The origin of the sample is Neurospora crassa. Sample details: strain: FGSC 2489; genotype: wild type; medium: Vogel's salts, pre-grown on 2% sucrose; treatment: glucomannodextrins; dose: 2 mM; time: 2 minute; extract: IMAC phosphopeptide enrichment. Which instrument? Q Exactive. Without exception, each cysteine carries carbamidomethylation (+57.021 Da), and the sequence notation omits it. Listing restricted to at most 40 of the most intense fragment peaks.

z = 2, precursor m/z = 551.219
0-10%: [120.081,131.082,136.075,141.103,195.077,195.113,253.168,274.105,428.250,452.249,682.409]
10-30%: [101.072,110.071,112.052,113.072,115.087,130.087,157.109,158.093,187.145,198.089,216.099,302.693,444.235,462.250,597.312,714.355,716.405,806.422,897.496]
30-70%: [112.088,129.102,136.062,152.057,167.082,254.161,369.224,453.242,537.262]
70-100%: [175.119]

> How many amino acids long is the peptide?
A total of 8 residues.

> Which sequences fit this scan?
1) RPS[+79.9663]MT[+79.9663]PPR (prob. 99%)

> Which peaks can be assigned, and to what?
immonium R-17	112.09
y1-18	157.11
y1-17	158.09
y1	175.12
b2	254.16
y3	369.22
y4-98	452.25

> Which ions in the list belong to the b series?
b2.